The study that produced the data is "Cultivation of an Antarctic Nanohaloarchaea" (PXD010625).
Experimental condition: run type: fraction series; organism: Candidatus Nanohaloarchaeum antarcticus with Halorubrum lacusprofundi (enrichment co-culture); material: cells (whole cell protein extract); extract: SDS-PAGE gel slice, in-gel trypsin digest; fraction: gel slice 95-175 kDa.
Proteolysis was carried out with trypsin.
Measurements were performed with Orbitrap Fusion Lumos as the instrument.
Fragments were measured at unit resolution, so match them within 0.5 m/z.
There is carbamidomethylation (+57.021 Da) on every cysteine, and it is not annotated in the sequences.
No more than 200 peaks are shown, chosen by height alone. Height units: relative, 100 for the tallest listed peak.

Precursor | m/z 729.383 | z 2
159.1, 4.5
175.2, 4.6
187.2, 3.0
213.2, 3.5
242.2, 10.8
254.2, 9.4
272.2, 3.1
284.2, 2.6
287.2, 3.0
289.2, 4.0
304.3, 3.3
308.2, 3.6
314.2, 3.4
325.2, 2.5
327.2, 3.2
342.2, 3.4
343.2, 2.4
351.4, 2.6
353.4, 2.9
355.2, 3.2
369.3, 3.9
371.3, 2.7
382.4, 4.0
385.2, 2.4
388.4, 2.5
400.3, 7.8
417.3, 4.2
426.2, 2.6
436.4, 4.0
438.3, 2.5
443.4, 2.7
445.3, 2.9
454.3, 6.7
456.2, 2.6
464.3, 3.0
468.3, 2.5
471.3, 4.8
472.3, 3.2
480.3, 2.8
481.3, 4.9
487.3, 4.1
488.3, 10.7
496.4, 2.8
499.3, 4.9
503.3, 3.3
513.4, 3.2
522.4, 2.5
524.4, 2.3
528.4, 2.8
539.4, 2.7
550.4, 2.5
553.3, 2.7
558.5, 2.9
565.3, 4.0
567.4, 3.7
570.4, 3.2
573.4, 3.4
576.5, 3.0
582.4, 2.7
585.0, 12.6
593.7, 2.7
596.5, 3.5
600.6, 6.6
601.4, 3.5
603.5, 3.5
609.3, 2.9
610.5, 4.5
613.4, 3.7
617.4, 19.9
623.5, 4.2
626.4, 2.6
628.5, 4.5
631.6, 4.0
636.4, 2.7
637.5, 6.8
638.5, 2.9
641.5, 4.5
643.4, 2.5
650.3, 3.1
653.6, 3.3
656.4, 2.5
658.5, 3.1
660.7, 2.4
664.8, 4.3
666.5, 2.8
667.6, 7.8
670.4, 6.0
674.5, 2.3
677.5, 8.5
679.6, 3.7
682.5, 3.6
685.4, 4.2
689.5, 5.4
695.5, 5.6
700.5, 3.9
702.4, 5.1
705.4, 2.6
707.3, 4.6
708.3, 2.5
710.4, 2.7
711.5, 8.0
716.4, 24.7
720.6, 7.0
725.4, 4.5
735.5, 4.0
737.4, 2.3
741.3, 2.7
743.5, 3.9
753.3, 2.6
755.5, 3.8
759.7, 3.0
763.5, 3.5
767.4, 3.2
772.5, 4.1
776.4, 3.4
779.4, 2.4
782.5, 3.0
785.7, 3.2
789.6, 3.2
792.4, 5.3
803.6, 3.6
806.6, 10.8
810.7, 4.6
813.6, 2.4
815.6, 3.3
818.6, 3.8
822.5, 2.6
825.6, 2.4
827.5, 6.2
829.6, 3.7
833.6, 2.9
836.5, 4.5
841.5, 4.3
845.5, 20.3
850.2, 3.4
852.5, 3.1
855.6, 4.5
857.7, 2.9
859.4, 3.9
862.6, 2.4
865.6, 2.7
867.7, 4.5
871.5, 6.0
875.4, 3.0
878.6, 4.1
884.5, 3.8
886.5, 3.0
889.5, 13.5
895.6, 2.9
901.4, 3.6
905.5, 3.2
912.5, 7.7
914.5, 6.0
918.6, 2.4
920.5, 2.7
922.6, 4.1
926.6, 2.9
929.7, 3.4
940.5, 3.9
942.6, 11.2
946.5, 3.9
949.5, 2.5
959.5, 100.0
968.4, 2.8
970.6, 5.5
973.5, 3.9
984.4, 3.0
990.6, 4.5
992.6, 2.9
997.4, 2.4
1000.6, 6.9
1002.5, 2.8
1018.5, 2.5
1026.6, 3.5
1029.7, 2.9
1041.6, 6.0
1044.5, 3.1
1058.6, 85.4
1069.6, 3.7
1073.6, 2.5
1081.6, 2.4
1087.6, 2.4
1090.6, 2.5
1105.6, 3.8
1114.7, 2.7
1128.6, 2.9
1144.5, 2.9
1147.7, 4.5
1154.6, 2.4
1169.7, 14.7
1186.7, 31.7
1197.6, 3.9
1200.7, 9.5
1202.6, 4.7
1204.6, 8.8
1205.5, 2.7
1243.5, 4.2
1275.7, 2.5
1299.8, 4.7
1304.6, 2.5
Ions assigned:
mz,ion
175.2,y1
304.3,y2
417.3,y3
488.3,y4
617.4,y5
716.4,y6
845.5,y7
959.5,y8
1058.6,y9
1186.7,y10
1299.8,y11
159.1,b2
272.2,b3
499.3,b5
613.4,b6
841.5,b8
970.6,b9
1154.6,b11
1169.7,y10-NH3
585.0,y10-H2O^2
254.2,b3-H2O
481.3,b5-H2O
725.4,b7-NH3
942.6,a9 or y8-NH3
Proposed sequence: GTLQVNEVEALER
Reliability: 99%
Also possible: none
Modified residues: none
Formula: C61H104N18O23
Calculated mass: 1456.7522 Da
Share of listed intensity explained: 37%
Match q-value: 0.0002